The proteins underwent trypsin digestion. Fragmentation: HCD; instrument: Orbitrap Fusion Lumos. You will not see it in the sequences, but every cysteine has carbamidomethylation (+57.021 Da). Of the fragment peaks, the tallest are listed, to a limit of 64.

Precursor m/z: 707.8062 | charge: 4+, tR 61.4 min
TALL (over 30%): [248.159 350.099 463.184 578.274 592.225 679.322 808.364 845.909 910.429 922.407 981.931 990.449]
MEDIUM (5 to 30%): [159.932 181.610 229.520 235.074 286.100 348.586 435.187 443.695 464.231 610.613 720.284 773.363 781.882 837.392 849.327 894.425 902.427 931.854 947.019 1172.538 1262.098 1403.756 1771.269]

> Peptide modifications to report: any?
Yes, record oxidation on M2.

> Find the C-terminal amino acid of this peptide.
K, that is, lysine.

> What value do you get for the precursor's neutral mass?
Multiplying (m/z − 1.00728) by 4 gives a neutral mass of 2827.196 Da.

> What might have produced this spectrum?
SM(ox)DLEQECEQLREELNETNSETK, secure

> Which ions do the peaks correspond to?
y6 679.32
b3 350.10
y5 578.27
y8 922.41
y7 808.36
b4 463.18
y14²⁺ 845.91
b5 592.23
y16²⁺ 990.45
y16-NH3²⁺ 981.93
y15²⁺ 910.43
y2 248.16
b2 235.07
y13²⁺ 781.88
b6 720.28
a4 435.19
y13-NH3²⁺ 773.36
y4 464.23
y14-NH3²⁺ 837.39
b7 849.33
b3-CH4SO 286.10

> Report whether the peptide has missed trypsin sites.
No cut occurred after R12, so the count is 1.